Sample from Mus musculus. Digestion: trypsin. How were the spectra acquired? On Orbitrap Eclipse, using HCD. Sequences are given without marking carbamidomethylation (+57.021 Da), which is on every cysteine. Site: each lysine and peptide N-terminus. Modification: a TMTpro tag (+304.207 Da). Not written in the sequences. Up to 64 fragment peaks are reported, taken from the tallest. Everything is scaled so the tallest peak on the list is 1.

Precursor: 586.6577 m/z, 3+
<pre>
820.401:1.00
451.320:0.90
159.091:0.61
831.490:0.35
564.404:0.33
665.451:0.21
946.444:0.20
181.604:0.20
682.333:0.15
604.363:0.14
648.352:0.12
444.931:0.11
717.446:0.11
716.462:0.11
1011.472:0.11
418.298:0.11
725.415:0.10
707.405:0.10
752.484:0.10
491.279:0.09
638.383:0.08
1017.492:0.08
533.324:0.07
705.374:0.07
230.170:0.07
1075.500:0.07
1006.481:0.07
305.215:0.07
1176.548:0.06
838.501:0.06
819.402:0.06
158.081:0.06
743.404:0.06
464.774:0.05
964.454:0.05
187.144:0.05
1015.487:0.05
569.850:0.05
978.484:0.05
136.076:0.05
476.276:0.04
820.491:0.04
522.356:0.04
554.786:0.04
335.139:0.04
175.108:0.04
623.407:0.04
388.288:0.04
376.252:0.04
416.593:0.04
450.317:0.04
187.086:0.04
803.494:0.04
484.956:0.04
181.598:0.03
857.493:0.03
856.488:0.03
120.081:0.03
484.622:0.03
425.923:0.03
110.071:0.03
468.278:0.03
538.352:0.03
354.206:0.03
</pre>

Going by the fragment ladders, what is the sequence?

Since the precursor at m/z 586.6577 has charge 3+, its neutral mass is 1756.951 Da.

The y-ion series, read from the C-terminus, with a start of 19.018 (water plus a proton):
y1 451.320: +432.302 = K(+304.21)
y2 564.404: +113.084 = L/I
y3 665.451: +101.047 = T
y4 752.484: +87.033 = S
From the last y ion up to MH+: 1005.47 = a gap (residues unknown)

Starting from a proton (1.007), the b series reads from the N-terminus:
b1 418.298: +417.291 = L/I with the terminal +304.21
b2 533.324: +115.026 = D
b3 648.352: +115.028 = D
b4 705.374: +57.022 = G
b5 820.401: +115.027 = D
b6 1006.481: +186.080 = W

Record: peptide LDDGDWSTLK, matched; mass 1756.949 Da, calculated. The ladders do not distinguish L from I.

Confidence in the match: 99%
Annotation: y1 451.32, y2 564.40, y3 665.45, y4 752.48, b1 418.30, b2 533.32, b3 648.35, b4 705.37, b5 820.40, b6 1006.48, b7-H2O 1075.50, b8-H2O 1176.55, a6 978.48, immonium W 159.09, cleaved tag 305.22